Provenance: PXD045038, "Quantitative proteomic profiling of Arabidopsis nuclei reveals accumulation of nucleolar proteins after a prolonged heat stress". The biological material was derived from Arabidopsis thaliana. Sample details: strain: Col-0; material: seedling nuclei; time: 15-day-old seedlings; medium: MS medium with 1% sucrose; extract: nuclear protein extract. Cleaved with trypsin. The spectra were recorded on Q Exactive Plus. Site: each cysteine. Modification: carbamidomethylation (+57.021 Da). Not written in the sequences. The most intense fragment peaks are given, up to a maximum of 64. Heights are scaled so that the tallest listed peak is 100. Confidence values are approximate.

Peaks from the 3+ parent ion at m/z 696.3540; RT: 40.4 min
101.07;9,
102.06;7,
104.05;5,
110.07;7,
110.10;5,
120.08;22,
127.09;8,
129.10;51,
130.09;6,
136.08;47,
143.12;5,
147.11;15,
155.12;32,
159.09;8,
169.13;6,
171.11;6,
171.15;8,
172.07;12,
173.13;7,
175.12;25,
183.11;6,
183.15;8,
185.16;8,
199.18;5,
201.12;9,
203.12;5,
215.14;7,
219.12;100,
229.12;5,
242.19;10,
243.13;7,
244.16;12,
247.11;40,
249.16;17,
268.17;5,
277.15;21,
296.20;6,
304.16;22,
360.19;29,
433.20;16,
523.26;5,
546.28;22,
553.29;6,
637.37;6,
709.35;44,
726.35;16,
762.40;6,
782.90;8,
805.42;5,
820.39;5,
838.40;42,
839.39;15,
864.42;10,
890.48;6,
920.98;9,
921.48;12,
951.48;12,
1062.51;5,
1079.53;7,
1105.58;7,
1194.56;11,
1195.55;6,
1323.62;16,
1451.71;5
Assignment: M[Oxidation]VLYLKEDQLEYLEER [99%]
Molecular formula: C93H147N21O31S
Precursor error: +5.2 ppm
Stretches of unproven order: M1-V2
Peaks accounted for:
* 219.12 = a2
* 136.08 = Imm-Y
* 709.35 = y5
* 838.40 = y6
* 247.11 = b2
* 360.19 = b3
* 175.12 = y1
* 304.16 = y2
* 546.28 = y4
* 277.15 = int(LY)
* 249.16 = int(LY-CO)
* 726.35 = y11^2
* 1323.62 = y10
* 433.20 = y3
* 921.48 = y14^2 isotope
* 951.48 = y7
* 1194.56 = y9
* 242.19 = int(LK)
* 864.42 = y13^2
* 920.98 = y14^2
* 101.07 = Imm-Q
* 782.90 = y12^2
* 215.14 = int(LE-CO)
* 1079.53 = y8
* 243.13 = int(LE)
* 102.06 = Imm-E
* 296.20 = b3-CH4SO
* 183.11 = b2-CH4SO
* 1451.71 = y11
* 820.39 = y6-H2O
* 104.05 = Imm-M
* 523.26 = b4
* 1062.51 = y8-NH3